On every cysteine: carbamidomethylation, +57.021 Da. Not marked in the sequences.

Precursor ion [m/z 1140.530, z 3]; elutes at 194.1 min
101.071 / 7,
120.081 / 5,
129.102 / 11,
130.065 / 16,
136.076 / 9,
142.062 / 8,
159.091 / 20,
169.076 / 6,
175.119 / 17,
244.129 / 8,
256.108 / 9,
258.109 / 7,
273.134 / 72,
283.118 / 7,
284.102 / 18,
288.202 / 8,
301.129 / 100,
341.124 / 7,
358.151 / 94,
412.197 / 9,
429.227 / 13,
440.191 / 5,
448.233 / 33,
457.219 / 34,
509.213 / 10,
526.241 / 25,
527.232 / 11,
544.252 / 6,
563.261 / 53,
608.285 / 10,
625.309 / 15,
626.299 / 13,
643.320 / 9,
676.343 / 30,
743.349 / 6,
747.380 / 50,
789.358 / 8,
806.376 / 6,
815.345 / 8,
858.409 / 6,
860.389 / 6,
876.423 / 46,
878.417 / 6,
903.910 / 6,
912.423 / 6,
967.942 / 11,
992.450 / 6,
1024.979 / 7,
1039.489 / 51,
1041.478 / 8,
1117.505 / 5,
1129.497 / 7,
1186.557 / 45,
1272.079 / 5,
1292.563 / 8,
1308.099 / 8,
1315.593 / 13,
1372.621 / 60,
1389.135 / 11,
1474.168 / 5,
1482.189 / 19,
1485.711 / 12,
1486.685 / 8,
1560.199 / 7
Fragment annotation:
175.12	y_1
288.20	y_2
448.23	y_3
563.26	y_4
676.34	y_5
747.38	y_6
876.42	y_7
1039.49	y_8
1186.56	y_9
1315.59	y_10
1372.62	y_11
1485.71	y_12
743.35	y_12²⁺
1272.08	y_21²⁺
1389.14	y_23²⁺
1482.19	y_25²⁺
301.13	b_2
358.15	b_3
457.22	b_4
544.25	b_5
643.32	b_6
806.38	b_7
992.45	b_9
903.91	b_16²⁺
967.94	b_17²⁺
1117.51	b_20²⁺
1486.69	b_26²⁺
858.41	y_7-H2O
283.12	b_2-H2O
284.10	b_2-NH3
341.12	b_3-NH3
440.19	b_4-NH3
526.24	b_5-H2O
625.31	b_6-H2O
626.30	b_6-NH3
789.36	b_7-NH3
860.39	b_8-NH3
273.13	a_2
429.23	a_4
244.13	int. DK
258.11	int. EQ
101.07	imm. Q
120.08	imm. F
136.08	imm. Y
159.09	imm. W
Putative IDs:
1. NWGVSVYADKPETTEEQLGEFYEALDCLR | 99%
Modified residues: only the fixed ones; Molecular formula: C151H223N37O52S; Theoretical neutral mass: 3418.5664 Da; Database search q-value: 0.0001; Observed mass: 3418.568 Da; Stretches of unproven order: N1-W2, K10-E16

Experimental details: Sample source (organism): Macaca mulatta. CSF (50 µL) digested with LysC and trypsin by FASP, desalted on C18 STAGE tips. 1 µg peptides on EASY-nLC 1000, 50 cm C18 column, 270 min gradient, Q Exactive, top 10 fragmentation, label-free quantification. Recorded for this sample: material: cerebrospinal fluid. The protease used was trypsin. Setup: Q Exactive, HCD.